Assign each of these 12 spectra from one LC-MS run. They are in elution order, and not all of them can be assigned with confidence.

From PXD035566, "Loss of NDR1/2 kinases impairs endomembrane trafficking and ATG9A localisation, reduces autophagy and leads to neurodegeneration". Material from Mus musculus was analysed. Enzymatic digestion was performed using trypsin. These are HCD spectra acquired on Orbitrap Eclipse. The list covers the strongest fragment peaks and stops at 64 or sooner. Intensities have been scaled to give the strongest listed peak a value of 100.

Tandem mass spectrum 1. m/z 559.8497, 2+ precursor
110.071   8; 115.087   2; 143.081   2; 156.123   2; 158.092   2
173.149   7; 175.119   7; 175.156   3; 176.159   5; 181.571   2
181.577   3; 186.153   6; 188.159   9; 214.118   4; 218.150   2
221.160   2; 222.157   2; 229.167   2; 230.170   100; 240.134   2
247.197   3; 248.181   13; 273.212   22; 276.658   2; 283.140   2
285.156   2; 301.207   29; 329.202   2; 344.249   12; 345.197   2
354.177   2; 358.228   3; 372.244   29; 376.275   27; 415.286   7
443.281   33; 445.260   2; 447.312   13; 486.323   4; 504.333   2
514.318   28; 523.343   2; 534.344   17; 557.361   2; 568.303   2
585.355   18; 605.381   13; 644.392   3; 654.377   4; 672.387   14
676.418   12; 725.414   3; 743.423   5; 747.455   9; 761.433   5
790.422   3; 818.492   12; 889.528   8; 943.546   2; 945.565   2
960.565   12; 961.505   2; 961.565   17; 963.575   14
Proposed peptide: (+229.16)-AAAAASAK(+229.16) (confidence 99%)
Theoretical neutral mass: 1117.6861 Da; Bonds covered: 7 of 7
Ions assigned:
- 115.087: internal AA-CO
- 143.081: internal AA
- 214.118: internal AAA
- 230.170: tag ion
- 273.212: a1+
- 285.156: internal AAAA
- 301.207: b1+
- 344.249: a2+
- 372.244: b2+
- 376.275: y1+
- 415.286: a3+
- 443.281: b3+
- 447.312: y2+
- 486.323: a4+
- 514.318: b4+
- 534.344: y3+
- 557.361: a5+
- 585.355: b5+
- 605.381: y4+
- 644.392: a6+
- 654.377: b6-H2O+
- 672.387: b6+
- 676.418: y5+
- 725.414: b7-H2O+
- 743.423: b7+
- 747.455: y6+
- 818.492: y7+

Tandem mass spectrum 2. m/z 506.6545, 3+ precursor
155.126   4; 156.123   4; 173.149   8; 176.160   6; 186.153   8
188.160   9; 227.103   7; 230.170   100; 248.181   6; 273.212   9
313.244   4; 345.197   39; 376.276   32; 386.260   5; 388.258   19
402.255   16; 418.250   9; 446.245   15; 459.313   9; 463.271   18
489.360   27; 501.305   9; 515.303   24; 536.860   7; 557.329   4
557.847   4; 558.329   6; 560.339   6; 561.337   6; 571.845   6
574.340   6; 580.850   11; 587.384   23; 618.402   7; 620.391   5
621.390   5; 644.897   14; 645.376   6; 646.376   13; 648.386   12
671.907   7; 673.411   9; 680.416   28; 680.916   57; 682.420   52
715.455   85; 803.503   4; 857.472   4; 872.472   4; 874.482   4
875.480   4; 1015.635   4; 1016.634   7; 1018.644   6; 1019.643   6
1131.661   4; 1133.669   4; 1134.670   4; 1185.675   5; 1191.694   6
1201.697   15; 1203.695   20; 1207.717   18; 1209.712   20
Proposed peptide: (+229.16)-DTK(+229.16)PELK(+229.16) (confidence 99%)
Theoretical neutral mass: 1516.9433 Da; Bonds covered: 6 of 6
Ions assigned:
- 230.170: tag ion
- 345.197: b1+
- 376.276: y1+
- 402.255: b3++
- 418.250: a2+
- 446.245: b2+
- 489.360: y2+
- 515.303: b5++
- 536.860: y5++
- 571.845: b6++
- 587.384: y6++
- 618.402: y3+
- 715.455: y4+
- 803.503: b3+

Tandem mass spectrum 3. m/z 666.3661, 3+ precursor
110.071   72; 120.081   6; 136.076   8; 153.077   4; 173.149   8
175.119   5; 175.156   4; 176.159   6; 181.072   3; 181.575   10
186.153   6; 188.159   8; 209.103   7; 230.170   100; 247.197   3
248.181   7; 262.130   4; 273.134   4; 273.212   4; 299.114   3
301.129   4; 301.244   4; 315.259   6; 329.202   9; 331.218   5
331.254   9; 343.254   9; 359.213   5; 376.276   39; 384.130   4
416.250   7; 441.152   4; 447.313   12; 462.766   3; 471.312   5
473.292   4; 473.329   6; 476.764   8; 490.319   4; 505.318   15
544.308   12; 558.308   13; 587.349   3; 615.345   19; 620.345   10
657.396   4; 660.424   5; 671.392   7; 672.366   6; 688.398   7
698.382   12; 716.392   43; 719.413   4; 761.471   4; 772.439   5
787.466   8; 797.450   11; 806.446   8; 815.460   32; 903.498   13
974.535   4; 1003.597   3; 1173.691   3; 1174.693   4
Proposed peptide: (+229.16)-WQATVHAAPSVDEK(+229.16) (confidence 99%)
Theoretical neutral mass: 1996.0784 Da; Bonds covered: 13 of 13
Ions assigned:
- 110.071: imm H
- 209.103: internal HA
- 230.170: tag ion
- 376.276: y1+
- 416.250: b1+
- 476.764: b6++
- 505.318: y2+
- 544.308: b2+
- 587.349: a3+
- 615.345: b3+
- 620.345: y3+
- 688.398: a4+
- 698.382: b4-H2O+
- 716.392: b4+
- 719.413: y4+
- 787.466: a5+
- 797.450: b5-H2O+
- 806.446: y5+
- 815.460: b5+
- 903.498: y6+
- 974.535: y7+

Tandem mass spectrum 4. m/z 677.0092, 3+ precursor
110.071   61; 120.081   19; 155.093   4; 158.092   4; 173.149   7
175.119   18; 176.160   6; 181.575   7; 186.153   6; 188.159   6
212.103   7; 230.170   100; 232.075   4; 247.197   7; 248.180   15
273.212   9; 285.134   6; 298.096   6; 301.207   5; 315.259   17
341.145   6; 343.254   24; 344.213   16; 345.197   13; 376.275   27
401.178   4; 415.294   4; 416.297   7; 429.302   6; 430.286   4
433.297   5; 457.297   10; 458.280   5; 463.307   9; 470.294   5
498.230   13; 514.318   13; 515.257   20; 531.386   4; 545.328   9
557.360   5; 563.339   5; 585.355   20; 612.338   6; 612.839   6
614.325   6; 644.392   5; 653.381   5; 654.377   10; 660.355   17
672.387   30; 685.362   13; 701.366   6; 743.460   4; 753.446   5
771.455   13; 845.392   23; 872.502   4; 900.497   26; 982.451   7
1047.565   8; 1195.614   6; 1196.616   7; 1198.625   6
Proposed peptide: (+229.16)-NIGASVEFHC(+57.02)AVPNER (confidence 99%)
Theoretical neutral mass: 2028.0050 Da; Bonds covered: 13 of 15
Ions assigned:
- 110.071: imm H
- 120.081: imm F
- 158.092: y1-NH3+
- 175.119: y1+
- 212.103: internal PN
- 230.170: tag ion
- 232.075: internal C(+57.02)A
- 285.134: internal FH
- 298.096: internal HC(+57.02)
- 341.145: internal PNE
- 344.213: b1+
- 401.178: y3-NH3+
- 429.302: a2+
- 457.297: b2+
- 498.230: y4-NH3+
- 514.318: b3+
- 515.257: y4+
- 557.360: a4+
- 585.355: b4+
- 614.325: y5+
- 644.392: a5+
- 654.377: b5-H2O+
- 672.387: b5+
- 685.362: y6+
- 743.460: a6+
- 753.446: b6-H2O+
- 771.455: b6+
- 845.392: y7+
- 872.502: a7+
- 900.497: b7+
- 982.451: y8+
- 1047.565: b8+

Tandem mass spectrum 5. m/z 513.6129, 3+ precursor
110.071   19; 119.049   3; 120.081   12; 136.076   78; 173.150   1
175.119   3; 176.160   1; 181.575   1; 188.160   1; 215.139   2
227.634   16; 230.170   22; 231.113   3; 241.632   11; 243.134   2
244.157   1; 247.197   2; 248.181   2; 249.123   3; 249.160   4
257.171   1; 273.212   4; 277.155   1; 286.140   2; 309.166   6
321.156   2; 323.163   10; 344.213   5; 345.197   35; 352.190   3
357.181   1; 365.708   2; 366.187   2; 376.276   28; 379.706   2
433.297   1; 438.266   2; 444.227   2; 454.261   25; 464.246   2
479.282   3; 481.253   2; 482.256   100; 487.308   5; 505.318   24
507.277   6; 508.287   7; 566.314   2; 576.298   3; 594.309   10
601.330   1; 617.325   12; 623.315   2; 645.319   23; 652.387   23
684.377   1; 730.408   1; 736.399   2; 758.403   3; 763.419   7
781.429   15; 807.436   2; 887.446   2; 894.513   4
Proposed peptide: (+229.16)-DHYLEFEK(+229.16) (confidence 99%)
Theoretical neutral mass: 1537.8182 Da; Bonds covered: 7 of 7
Ions assigned:
- 110.071: imm H
- 120.081: imm F
- 136.076: imm Y
- 215.139: internal LE-CO
- 230.170: tag ion
- 241.632: b2++
- 243.134: internal LE
- 244.157: y2-H2O++
- 249.160: internal YL-CO
- 277.155: internal YL
- 323.163: b3++
- 345.197: b1+
- 376.276: y1+
- 379.706: b4++
- 444.227: b5++
- 454.261: a2+
- 464.246: b2-H2O+
- 482.256: b2+
- 487.308: y2-H2O+
- 505.318: y2+
- 617.325: a3+
- 645.319: b3+
- 652.387: y3+
- 730.408: a4+
- 758.403: b4+
- 763.419: y4-H2O+
- 781.429: y4+
- 887.446: b5+
- 894.513: y5+

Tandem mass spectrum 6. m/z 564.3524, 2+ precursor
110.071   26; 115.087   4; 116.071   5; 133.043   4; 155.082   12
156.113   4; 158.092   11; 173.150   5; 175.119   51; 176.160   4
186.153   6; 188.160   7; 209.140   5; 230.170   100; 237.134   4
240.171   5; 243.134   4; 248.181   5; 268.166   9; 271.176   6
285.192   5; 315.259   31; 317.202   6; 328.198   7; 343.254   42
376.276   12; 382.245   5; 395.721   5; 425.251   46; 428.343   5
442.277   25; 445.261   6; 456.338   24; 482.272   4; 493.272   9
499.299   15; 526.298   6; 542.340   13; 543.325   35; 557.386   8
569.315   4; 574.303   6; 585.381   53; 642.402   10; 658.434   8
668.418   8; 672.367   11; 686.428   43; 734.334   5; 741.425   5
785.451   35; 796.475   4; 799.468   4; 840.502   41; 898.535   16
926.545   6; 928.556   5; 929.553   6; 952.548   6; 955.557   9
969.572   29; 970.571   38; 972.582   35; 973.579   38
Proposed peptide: (+229.16)-IIETPGIR (confidence 99%)
Theoretical neutral mass: 1126.6913 Da; Bonds covered: 6 of 7
Ions assigned:
- 155.082: internal PG
- 158.092: y1-NH3+
- 175.119: y1+
- 230.170: tag ion
- 243.134: internal IE
- 268.166: internal PGI
- 271.176: y2-NH3+
- 315.259: a1+
- 328.198: y3-NH3+
- 343.254: b1+
- 425.251: y4-NH3+
- 428.343: a2+
- 442.277: y4+
- 456.338: b2+
- 526.298: y5-NH3+
- 543.325: y5+
- 557.386: a3+
- 585.381: b3+
- 658.434: a4+
- 668.418: b4-H2O+
- 672.367: y6+
- 686.428: b4+
- 785.451: y7+
- 840.502: b6+

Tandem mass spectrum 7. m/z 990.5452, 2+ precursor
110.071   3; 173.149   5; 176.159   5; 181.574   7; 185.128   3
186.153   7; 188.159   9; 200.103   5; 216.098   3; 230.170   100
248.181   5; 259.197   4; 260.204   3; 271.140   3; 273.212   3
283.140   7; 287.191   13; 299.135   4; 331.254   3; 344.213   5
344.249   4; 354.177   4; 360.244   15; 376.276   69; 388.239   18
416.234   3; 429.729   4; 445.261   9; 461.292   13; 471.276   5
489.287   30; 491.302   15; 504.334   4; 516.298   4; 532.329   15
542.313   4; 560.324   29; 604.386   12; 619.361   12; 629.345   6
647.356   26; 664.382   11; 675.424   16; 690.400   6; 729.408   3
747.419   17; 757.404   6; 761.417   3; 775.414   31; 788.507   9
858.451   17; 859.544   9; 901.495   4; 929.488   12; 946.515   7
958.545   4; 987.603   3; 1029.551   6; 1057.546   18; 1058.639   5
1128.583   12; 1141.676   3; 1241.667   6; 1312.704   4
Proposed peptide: (+229.16)-GTTASQM(+15.99)AQALALDK(+229.16) (confidence 99%)
Theoretical neutral mass: 1979.0763 Da; Bonds covered: 14 of 14
Ions assigned:
- 185.128: internal AL
- 200.103: internal AQ
- 216.098: internal SQ
- 230.170: tag ion
- 259.197: a1+
- 271.140: internal AQA
- 287.191: b1+
- 360.244: a2+
- 376.276: y1+
- 388.239: b2+
- 461.292: a3+
- 471.276: b3-H2O+
- 489.287: b3+
- 491.302: y2+
- 532.329: a4+
- 542.313: b4-H2O+
- 560.324: b4+
- 604.386: y3+
- 619.361: a5+
- 629.345: b5-H2O+
- 647.356: b5+
- 675.424: y4+
- 747.419: a6+
- 757.404: b6-H2O+
- 775.414: b6+
- 788.507: y5+
- 858.451: b7-CH4SO+
- 859.544: y6+
- 929.488: b8-CH4SO+
- 958.545: precursor-CH4SO++
- 987.603: y7+
- 1057.546: b9-CH4SO+
- 1058.639: y8+
- 1128.583: b10-CH4SO+
- 1141.676: y9-CH4SO+
- 1241.667: b11-CH4SO+
- 1312.704: b12-CH4SO+

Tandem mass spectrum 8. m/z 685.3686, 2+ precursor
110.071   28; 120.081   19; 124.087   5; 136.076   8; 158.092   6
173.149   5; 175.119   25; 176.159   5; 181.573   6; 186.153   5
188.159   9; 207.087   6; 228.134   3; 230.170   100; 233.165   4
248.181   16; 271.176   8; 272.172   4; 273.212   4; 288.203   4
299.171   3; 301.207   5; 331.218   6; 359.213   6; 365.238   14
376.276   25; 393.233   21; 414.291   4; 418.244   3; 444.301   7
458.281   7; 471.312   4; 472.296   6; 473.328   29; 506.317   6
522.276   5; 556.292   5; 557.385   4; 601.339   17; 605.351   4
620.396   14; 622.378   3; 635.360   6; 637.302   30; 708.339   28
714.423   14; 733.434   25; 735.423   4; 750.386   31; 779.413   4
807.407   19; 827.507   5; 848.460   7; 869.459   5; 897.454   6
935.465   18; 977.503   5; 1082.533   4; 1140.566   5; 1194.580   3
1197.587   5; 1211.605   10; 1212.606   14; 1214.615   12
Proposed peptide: (+229.16)-YEDAVQFIR (confidence 99%)
Theoretical neutral mass: 1368.7241 Da; Bonds covered: 8 of 8
Ions assigned:
- 120.081: imm F
- 136.076: imm Y
- 158.092: y1-NH3+
- 175.119: y1+
- 230.170: tag ion
- 271.176: y2-NH3+
- 288.203: y2+
- 299.171: internal AVQ
- 365.238: a1+
- 393.233: b1+
- 418.244: y3-NH3+
- 522.276: b2+
- 637.302: b3+
- 708.339: b4+
- 733.434: y6+
- 779.413: a5+
- 807.407: b5+
- 848.460: y7+
- 935.465: b6+
- 977.503: y8+
- 1082.533: b7+
Probable co-eluting peptide: (+229.16)-YLEDFPK(+229.16)/2 at m/z 685.39, with y1+ 376.276, y2+ 473.328, b2+ 506.317, y3+ 620.396, b3+ 635.360, y4+ 735.423, b4+ 750.386, b5+ 897.454

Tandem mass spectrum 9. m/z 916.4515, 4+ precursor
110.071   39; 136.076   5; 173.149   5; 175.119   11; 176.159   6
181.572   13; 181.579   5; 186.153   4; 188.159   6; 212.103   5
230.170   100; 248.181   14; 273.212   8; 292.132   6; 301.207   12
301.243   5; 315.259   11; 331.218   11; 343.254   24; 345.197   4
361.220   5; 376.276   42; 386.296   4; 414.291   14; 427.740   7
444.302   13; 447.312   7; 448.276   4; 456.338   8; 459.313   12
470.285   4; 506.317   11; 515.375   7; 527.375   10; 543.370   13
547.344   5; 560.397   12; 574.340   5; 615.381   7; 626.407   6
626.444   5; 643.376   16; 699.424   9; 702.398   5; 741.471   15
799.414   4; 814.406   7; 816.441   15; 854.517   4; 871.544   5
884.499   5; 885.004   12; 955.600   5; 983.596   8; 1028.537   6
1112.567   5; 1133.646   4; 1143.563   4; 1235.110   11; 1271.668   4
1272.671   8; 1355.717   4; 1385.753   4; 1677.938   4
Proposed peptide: (+229.16)-TLVM(+15.99)LDEQGEQLDRVEEGMNHINQDM(+15.99)K(+229.16) (confidence 25%); else (+229.16)-TLVM(+15.99)LDEQGEQLDRVEEGM(+15.99)NHINQDMK(+229.16) (confidence 20%); else (+229.16)-TLVMLDEQGEQLDRVEEGM(+15.99)NHINQDM(+15.99)K(+229.16) (confidence 15%); else anything else (confidence 40%)
These differ only in where the modification sits.
Ions assigned under the best match:
- 110.071: imm H
- 230.170: tag ion
- 331.218: b1+
- 376.276: y1+
- 444.302: b2+
- 459.313: y2-CH4SO+
- 515.375: a3+
- 543.370: b3+
- 574.340: y3-CH4SO+
- 626.407: b4-CH4SO+
- 702.398: y4-CH4SO+
- 816.441: y5-CH4SO+
- 854.517: b6-CH4SO+
- 1112.567: y7-H2O+
Probable co-eluting peptide: (+229.16)-LLQDSSSPVDLAK(+229.16)/2 at m/z 916.03, with y2+ 447.312, b2+ 456.338, y3+ 560.397, b4+ 699.424, y6+ 871.544, b10+ 1271.668

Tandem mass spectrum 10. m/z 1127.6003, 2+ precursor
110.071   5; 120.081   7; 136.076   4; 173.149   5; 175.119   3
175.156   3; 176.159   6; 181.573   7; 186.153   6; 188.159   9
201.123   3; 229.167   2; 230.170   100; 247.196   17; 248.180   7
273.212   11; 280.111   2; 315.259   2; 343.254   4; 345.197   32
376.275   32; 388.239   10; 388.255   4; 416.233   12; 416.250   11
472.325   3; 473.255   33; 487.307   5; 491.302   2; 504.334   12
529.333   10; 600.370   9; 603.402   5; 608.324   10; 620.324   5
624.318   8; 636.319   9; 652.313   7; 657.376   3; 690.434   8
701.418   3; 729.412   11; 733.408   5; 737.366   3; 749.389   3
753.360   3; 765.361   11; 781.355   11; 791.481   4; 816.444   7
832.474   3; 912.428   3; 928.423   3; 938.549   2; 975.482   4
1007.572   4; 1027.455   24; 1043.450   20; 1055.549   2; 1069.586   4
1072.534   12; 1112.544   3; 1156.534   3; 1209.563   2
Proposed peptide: (+229.16)-WLAESPVGLPPEEEDK(+229.16) (confidence 99%)
Theoretical neutral mass: 2253.1935 Da; Bonds covered: 11 of 15
Ions assigned:
- 230.170: tag ion
- 376.275: y1+
- 388.255: a1+
- 416.250: b1+
- 491.302: y2+
- 529.333: b2+
- 600.370: b3+
- 701.418: a4+
- 729.412: b4+
- 749.389: y4+
- 816.444: b5+
- 975.482: y6+
- 1069.586: b8+
- 1072.534: y7+

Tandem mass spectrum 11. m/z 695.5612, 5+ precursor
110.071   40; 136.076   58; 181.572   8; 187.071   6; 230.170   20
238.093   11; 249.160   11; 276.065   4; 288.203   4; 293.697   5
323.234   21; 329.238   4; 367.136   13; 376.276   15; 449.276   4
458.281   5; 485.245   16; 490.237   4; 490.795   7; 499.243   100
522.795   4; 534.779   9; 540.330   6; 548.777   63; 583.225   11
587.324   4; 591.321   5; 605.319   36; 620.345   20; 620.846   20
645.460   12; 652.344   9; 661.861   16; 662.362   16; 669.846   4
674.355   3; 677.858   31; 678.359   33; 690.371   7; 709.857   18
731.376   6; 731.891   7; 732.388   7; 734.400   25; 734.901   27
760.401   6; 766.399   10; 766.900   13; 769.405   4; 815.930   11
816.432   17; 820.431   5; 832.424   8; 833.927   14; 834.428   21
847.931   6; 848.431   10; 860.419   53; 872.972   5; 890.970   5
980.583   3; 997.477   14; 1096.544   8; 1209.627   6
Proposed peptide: (+229.16)-VEESGEHVILGTGELYLDC(+57.02)VM(+15.99)HDLRK(+229.16) (confidence 99%)
Theoretical neutral mass: 3472.7736 Da; Bonds covered: 21 of 25
Ions assigned:
- 110.071: imm H
- 136.076: imm Y
- 187.071: internal GE
- 230.170: tag ion
- 276.065: internal DC(+57.02)
- 323.234: y3++
- 329.238: b1+
- 376.276: y1+
- 449.276: y5++
- 458.281: b2+
- 490.237: b7-H2O++
- 490.795: y6-CH4SO++
- 499.243: b7++
- 522.795: y6++
- 548.777: b8++
- 587.324: b3+
- 605.319: b9++
- 620.345: y8-CH4SO++
- 620.846: y8-CH4SO++ isotope
- 645.460: y3+
- 652.344: y8++
- 661.861: b10++
- 662.362: b10++ isotope
- 674.355: b4+
- 677.858: y9-CH4SO++
- 678.359: y9-CH4SO++ isotope
- 690.371: b11++
- 709.857: y9++
- 731.376: b5+
- 731.891: b12-H2O++
- 732.388: b12-H2O++ isotope
- 734.400: y10-CH4SO++
- 734.901: y10-CH4SO++ isotope
- 760.401: b13-H2O++
- 766.399: y10++
- 766.900: y10++ isotope
- 769.405: b13++
- 815.930: y11-CH4SO++
- 816.432: y11-CH4SO++ isotope
- 832.424: a6+
- 833.927: b14++
- 834.428: b14++ isotope
- 847.931: y11++
- 848.431: y11++ isotope
- 860.419: b6+
- 980.583: y6-CH4SO+
- 997.477: b7+
- 1096.544: b8+
- 1209.627: b9+

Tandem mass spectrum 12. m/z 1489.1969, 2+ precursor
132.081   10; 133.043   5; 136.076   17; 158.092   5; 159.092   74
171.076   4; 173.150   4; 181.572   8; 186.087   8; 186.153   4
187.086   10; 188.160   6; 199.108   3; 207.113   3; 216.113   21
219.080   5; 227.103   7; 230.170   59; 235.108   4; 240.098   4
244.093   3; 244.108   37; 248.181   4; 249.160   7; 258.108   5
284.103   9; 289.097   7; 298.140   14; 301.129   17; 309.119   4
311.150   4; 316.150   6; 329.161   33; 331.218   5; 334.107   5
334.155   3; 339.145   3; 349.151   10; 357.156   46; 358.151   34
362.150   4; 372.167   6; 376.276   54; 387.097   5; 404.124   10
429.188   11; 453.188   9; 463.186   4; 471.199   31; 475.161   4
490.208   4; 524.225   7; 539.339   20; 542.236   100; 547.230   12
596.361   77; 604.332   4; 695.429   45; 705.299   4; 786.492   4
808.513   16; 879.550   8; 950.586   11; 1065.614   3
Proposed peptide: (+42.01)-AGWNAYIDSLM(+15.99)ADGTC(+57.02)QDAAIVGYK(+229.16) (confidence 99%)
Theoretical neutral mass: 2976.3837 Da; Bonds covered: 13 of 24
Ions assigned:
- 133.043: imm C(cam)
- 136.076: imm Y
- 158.092: internal NA-CO
- 159.092: imm W
- 171.076: b2+
- 186.087: internal NA
- 207.113: internal AY-CO
- 216.113: internal GW-CO
- 219.080: internal M(+15.99)A
- 230.170: tag ion
- 235.108: internal AY
- 244.093: internal QD
- 244.108: internal GW
- 258.108: internal DAA
- 289.097: internal C(+57.02)Q
- 298.140: internal IDS-H2O
- 301.129: internal WN
- 316.150: internal IDS
- 329.161: a3+
- 334.107: internal M(+15.99)AD
- 339.145: b3-H2O+
- 349.151: internal NAY
- 357.156: b3+
- 358.151: internal GWN
- 372.167: internal WNA
- 376.276: y1+
- 404.124: internal C(+57.02)QD
- 429.188: internal GWNA
- 453.188: b4-H2O+
- 463.186: internal DSLM(+15.99)
- 471.199: b4+
- 475.161: internal C(+57.02)QDA
- 524.225: b5-H2O+
- 539.339: y2+
- 542.236: b5+
- 596.361: y3+
- 695.429: y4+
- 705.299: b6+
- 808.513: y5+
- 879.550: y6+
- 950.586: y7+
- 1065.614: y8+